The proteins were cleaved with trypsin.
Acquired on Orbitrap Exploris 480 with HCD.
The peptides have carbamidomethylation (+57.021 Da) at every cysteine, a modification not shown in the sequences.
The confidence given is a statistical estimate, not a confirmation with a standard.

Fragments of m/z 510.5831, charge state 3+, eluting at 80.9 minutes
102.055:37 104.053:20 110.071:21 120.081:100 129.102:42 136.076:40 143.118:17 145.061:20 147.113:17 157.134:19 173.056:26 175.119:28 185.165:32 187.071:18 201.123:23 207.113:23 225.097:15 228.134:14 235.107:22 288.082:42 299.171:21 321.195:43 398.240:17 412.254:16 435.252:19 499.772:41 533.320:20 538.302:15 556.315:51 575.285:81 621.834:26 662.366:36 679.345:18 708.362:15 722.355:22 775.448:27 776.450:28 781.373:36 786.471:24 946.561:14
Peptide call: N[Deamidated]GDMIELDVPNRR
Reliability: 95%
Next best: none close
PTMs: deamidation on N1 | Theoretical neutral mass: 1528.7304 Da | Share of listed intensity explained: 32% | Backbone bonds with an ion: 7 of 12 | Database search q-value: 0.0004 | Residues whose order the peaks leave open: N1-G2, L7-D8, V9-R12
What each peak is:
y1 +R 175.12
y5 2+ 321.20
y7 2+ +LD 435.25
y8 2+ +E 499.77
y9 2+ +I 556.32
y10 2+ +M 621.83
y11 2+ +D 679.35
b2 +N[Deamidated]G 173.06
b3 +D 288.08
a2 145.06
Imm-E 102.06
Imm-M 104.05